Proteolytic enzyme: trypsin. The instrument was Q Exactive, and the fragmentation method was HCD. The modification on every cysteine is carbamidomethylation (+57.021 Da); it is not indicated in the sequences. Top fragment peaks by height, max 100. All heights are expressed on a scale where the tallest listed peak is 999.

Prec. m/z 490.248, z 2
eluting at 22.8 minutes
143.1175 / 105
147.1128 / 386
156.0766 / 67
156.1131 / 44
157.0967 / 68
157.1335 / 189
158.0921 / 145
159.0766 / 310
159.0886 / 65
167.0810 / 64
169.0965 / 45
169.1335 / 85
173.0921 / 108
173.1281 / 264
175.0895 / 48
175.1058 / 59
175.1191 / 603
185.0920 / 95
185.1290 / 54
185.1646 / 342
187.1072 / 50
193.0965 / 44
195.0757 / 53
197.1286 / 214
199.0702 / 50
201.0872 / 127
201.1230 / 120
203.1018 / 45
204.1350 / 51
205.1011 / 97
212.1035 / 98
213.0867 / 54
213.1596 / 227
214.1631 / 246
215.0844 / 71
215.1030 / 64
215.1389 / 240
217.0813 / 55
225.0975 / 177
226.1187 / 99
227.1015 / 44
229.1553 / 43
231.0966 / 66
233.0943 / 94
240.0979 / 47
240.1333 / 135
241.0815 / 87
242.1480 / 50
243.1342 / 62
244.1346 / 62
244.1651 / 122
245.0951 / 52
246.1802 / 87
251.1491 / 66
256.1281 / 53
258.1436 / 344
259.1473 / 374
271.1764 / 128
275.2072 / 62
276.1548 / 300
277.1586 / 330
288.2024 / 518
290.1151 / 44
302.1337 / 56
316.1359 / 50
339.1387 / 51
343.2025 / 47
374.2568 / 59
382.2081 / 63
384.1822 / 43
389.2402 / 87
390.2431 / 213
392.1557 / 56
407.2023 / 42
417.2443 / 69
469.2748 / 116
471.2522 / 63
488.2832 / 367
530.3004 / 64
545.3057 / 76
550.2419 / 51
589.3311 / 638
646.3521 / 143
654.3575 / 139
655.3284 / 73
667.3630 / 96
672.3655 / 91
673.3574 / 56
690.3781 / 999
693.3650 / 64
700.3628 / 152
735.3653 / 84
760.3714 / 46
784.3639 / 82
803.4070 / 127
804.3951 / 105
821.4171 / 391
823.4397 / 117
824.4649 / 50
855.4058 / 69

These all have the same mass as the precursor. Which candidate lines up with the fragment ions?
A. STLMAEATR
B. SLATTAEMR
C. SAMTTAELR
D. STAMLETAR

C: SAMTTAELR. Totals of matched b and y ions: 1 for A, 2 for B, 9 for C and 2 for D.

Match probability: 99%
Annotation:
158.0921  y1-NH3+
159.0766  b2+
175.1191  y1+
271.1764  y2-NH3+
288.2024  y2+
290.1151  b3+
302.1337  internal TAE
417.2443  y3+
471.2522  y4-NH3+
488.2832  y4+
589.3311  y5+
672.3655  y6-H2O+
673.3574  y6-NH3+
690.3781  y6+
803.4070  y7-H2O+
804.3951  y7-NH3+
821.4171  y7+